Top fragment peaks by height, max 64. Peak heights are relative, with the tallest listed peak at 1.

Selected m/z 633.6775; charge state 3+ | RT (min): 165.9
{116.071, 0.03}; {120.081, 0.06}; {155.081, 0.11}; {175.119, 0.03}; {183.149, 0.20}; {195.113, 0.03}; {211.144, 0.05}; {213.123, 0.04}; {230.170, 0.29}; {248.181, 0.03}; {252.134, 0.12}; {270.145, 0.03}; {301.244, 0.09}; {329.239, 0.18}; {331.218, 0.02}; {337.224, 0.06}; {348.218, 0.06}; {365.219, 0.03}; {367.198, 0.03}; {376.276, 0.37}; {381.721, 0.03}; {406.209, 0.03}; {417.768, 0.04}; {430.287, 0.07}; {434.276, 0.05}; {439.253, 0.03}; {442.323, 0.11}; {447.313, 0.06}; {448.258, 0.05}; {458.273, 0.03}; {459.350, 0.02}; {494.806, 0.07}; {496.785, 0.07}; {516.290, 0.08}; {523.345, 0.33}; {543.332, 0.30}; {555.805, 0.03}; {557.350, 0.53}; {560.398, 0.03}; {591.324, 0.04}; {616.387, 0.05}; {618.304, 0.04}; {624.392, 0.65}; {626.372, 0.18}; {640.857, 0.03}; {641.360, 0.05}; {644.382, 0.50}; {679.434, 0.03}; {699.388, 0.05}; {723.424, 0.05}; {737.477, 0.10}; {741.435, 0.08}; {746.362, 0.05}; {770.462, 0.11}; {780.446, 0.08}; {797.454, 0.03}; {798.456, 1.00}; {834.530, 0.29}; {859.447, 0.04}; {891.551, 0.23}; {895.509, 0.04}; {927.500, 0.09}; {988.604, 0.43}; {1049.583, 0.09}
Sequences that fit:
1. [+229.1629]-TVPN[+0.9840]GLDILQC[+57.0215]PVSR: 0.85
PTMs: a TMT 6/10/11-plex tag on the N-terminus, deamidation on N4 and carbamidomethylation on C11 | Precursor mass error: -1.5 ppm | Bond coverage: 9 of 14 | Neutral mass: 1898.011 Da | Residues the ladder does not order: P3-G5, L6-D7, P12-S14
Annotation:
  175.119 y1
  230.170 intact tag
  331.218 b1
  430.287 b2
  458.273 y4
  618.304 y5
  699.388 b5
  746.362 y6
  859.447 y7
  927.500 b7

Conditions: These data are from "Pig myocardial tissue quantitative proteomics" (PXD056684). Taxonomy: Sus scrofa domesticus. The sample: strain: Large White; material: myocardial tissue. The protein sample was treated with trypsin for digestion. Fragment spectra were generated by HCD and measured on Orbitrap Fusion.